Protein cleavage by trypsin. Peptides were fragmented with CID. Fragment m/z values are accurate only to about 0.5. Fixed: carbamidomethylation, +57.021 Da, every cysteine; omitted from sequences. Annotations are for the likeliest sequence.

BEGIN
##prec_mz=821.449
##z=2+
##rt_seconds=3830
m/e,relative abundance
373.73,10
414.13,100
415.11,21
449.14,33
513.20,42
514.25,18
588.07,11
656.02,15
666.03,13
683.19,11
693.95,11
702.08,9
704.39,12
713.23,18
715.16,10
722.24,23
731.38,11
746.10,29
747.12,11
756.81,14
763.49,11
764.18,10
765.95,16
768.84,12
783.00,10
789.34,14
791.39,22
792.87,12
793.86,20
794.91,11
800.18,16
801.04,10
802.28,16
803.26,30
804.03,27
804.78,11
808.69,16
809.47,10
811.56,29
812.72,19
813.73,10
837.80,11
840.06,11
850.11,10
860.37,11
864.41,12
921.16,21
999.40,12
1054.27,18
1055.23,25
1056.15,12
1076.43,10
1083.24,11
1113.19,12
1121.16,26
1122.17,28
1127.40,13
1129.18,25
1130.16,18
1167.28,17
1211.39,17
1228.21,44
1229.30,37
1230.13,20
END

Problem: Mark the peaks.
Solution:
- y4+, 414.13
- y5+ +V, 513.20
- y7+ +GI, 683.19
- y10+ +NEQ, 1054.27
- y11+ +L, 1167.28
- b5+, 588.07
- b6+ +N, 702.08
- b10+, 1129.18
- b11+ +V, 1228.21
- b11-NH3+, 1211.39
- y4+ isotope, 415.11
- y5+ isotope, 514.25
- b10+ isotope, 1130.16
- b11+ isotope, 1229.30

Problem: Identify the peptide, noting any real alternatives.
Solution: {"M(ox)VDILNEQGIVPGIK": 0.99}

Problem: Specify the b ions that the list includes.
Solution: b5, b6, b10 and b11.

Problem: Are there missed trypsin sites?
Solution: No missed sites.

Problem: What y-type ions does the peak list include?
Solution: y4, y5, y7, y10 and y11.

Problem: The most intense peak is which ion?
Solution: The peak at m/z 414.13 comes from y4+, that is, the last 4 residues (PGIK), charge 1+.